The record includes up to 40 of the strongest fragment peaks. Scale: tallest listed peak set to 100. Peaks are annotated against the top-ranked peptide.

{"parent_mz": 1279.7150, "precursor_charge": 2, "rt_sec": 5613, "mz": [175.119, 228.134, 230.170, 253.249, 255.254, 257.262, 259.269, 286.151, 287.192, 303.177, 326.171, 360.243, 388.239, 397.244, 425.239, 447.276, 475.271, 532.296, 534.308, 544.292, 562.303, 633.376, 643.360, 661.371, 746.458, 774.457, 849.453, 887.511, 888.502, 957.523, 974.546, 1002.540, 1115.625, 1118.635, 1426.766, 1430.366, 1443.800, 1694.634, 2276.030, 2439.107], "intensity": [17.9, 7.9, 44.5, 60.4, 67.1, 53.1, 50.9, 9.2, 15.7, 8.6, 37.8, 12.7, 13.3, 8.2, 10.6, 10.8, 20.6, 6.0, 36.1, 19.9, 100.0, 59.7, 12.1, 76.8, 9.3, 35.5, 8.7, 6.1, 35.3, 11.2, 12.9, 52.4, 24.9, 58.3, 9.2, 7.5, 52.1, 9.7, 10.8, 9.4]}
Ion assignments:
b4	562.30
b5	661.37
a5	633.38
y10	1118.64
b8	1002.54
y13	1443.80
cleaved tag	230.17
int. PLD	326.17
a4	534.31
b6	774.46
b7	888.50
b9	1115.63
b3	475.27
b4-H2O	544.29
y1	175.12
b1	287.19
b2	388.24
a8	974.55
a2	360.24
b5-H2O	643.36
a3	447.28
int. PLDV	425.24
a6	746.46
y13-NH3	1426.77
y2-NH3	286.15
y7	849.45
y2	303.18
int. IN	228.13
Best match: [TMT6plex]-GTSSVINNLPLDVVAATFNLQR
Est. probability: 99%
Precursor mass error: +3.4 ppm; Explained intensity: 73%; Measured neutral mass: 2557.415 Da; Termini: one end was not made by the enzyme; Stretches of unproven order: P10-D12, V13-A15, A16-L20

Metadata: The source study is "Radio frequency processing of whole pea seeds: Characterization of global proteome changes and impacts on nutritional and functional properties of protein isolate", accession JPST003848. The biological material was derived from Lathyrus oleraceus subsp. oleraceus. Protease used: trypsin. The instrument was Q Exactive.